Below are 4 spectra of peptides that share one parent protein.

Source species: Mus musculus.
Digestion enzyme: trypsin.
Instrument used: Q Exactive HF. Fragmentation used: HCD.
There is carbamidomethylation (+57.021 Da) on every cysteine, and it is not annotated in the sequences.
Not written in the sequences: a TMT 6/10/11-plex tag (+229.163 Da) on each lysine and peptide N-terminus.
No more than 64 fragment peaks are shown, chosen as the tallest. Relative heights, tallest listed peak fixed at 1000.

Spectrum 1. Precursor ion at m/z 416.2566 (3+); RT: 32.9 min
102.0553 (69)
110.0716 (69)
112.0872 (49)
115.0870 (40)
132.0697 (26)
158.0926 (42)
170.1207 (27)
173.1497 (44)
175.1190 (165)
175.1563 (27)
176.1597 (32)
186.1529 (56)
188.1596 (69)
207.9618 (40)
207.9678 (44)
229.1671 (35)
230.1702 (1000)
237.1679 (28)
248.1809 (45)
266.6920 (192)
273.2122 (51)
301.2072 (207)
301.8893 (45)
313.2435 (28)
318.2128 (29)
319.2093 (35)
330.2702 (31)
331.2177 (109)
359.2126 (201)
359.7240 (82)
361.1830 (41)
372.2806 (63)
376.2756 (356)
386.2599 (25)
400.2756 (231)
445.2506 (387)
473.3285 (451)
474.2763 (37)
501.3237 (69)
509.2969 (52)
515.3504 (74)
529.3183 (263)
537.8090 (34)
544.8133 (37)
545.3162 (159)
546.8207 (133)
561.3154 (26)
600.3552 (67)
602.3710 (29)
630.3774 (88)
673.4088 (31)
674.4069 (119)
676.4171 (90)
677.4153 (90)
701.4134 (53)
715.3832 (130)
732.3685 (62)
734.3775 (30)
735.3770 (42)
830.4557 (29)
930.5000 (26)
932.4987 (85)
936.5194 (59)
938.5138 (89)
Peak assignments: y1 = 376.28; y2^2+ = 266.69; y4^2+ = 359.72; b1 = 301.21; b2 = 400.28; b3 = 529.32; b4 = 600.36; b5 = 715.38; y2-NH3 = 515.35; y3-NH3 = 630.38; y4-NH3 = 701.41; y5-NH3 = 830.46; a1 = 273.21; a2 = 372.28; a3 = 501.32; immonium E = 102.06; immonium R-NH3 = 112.09; tag ion = 230.17
Best hit: AVEADRK
Confidence in the match: 99%

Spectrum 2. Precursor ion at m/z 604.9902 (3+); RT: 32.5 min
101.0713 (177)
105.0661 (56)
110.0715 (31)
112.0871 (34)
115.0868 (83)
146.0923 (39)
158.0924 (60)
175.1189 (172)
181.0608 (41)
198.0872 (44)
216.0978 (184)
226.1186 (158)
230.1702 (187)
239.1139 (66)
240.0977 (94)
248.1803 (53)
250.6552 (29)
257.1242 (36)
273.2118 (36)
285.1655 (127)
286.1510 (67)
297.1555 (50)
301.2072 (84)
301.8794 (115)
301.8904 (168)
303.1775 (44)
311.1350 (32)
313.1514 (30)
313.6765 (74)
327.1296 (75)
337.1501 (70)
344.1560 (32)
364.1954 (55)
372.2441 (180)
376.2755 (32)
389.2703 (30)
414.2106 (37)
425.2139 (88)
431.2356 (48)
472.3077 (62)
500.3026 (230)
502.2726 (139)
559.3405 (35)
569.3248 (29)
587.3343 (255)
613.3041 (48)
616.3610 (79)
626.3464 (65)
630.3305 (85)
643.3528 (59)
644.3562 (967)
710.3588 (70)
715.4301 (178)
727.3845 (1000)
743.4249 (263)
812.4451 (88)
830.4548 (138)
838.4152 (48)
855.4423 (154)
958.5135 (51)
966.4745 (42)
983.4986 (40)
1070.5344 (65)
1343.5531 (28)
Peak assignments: y1 = 175.12; y2 = 303.18; y3 = 431.24; y4 = 502.27; y5 = 630.33; y6 = 727.38; y6^2+ = 364.20; y7 = 855.44; y8 = 983.50; y9 = 1070.53; b1 = 301.21; b2 = 372.24; b3 = 500.30; b4 = 587.33; b5 = 644.36; b6 = 743.42; b7 = 830.45; b8 = 958.51; y1-NH3 = 158.09; y2-H2O = 285.17; y2-NH3 = 286.15; y3-NH3 = 414.21; y5-NH3 = 613.30; y6-NH3 = 710.36; y7-NH3 = 838.42; y8-NH3 = 966.47; b4-H2O = 569.32; b5-H2O = 626.35; b7-H2O = 812.45; a1 = 273.21; a3 = 472.31; a4 = 559.34; a5 = 616.36; a6 = 715.43; internal QS-H2O = 198.09; internal QS = 216.10; internal QP = 226.12; internal QQ = 257.12; internal PQA = 297.16; internal SQQ = 344.16; internal QPQA = 425.21; immonium Q = 101.07; immonium R-NH3 = 112.09; tag ion = 230.17
Best hit: AAQSGVSQQPQAQQR
Confidence in the match: 99%

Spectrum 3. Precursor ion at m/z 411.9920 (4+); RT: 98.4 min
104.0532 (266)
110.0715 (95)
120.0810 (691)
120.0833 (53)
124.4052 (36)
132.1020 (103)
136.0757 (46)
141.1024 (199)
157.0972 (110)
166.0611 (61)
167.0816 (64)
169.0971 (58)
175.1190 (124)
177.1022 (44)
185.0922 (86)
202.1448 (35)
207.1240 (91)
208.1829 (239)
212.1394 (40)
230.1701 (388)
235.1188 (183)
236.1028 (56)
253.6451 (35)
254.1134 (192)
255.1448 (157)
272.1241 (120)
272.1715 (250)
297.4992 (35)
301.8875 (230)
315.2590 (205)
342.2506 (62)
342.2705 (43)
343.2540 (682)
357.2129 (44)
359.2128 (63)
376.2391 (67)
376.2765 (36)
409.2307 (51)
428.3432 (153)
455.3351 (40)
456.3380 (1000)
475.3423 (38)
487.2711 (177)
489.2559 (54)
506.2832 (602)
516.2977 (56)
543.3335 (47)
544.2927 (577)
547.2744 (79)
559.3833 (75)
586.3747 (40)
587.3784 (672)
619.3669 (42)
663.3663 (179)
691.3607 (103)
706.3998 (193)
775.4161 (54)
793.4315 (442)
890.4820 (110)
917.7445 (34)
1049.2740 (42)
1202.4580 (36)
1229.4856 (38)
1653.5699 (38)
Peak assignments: y1 = 175.12; y2 = 272.17; y3 = 409.23; y4 = 506.28; y4^2+ = 253.65; y5 = 619.37; y6 = 706.40; y7 = 793.43; y8 = 890.48; y8^3+ = 297.50; b1 = 343.25; b2 = 456.34; b3 = 587.38; y2-NH3 = 255.14; y4-NH3 = 489.26; y7-H2O = 775.42; a1 = 315.26; a2 = 428.34; a3 = 559.38; internal PA-CO = 141.10; internal PS-CO = 157.10; internal PS-H2O = 167.08; internal PA = 169.10; internal PS = 185.09; internal PH-CO = 207.12; internal PH = 235.12; internal PSS-H2O = 254.11; internal PSS = 272.12; immonium M = 104.05; immonium H = 110.07; tag ion = 230.17
Best hit: LIMPAPSSLPHPR
Confidence in the match: 99%

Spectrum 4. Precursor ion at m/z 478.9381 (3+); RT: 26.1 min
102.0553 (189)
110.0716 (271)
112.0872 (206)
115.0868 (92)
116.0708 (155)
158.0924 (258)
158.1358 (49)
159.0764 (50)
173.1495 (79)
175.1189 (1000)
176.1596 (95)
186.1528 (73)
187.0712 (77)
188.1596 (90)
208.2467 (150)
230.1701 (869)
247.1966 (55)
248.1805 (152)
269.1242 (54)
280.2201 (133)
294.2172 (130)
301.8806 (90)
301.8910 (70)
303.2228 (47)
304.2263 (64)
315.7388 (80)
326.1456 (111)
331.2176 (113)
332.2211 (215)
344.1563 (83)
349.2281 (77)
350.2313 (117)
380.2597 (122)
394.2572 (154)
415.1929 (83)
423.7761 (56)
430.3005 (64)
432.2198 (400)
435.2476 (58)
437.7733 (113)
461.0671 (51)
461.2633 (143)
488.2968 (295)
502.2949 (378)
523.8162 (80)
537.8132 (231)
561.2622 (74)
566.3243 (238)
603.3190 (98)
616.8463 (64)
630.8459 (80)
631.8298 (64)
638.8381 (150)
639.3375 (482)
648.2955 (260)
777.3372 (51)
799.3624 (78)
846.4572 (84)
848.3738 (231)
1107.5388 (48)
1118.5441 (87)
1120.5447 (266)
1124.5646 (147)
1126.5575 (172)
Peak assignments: y1 = 175.12; y4 = 432.22; y5 = 561.26; y6 = 648.30; y7 = 777.34; y8 = 848.37; b1^2+ = 294.22; b3^2+ = 394.26; b4^2+ = 437.77; b5^2+ = 502.29; b6^2+ = 537.81; b7^2+ = 566.32; b8^2+ = 630.85; y1-NH3 = 158.09; y3-NH3 = 344.16; y4-NH3 = 415.19; immonium E = 102.06; immonium R-NH3 = 112.09; tag ion = 230.17
Best hit: KAESEAGER
Confidence in the match: 99%

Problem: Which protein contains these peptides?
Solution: Sorbin and SH3 domain containing 1 (Sorbs1, A0A5F8MPJ2).

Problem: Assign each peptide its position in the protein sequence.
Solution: LIMPAPSSLPHPR (866-878), KAESEAGER (1028-1036), AVEADRK (1096-1102), AAQSGVSQQPQAQQR (1103-1117).

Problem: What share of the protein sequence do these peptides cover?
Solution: 44 of the 1189 residues, or 4%.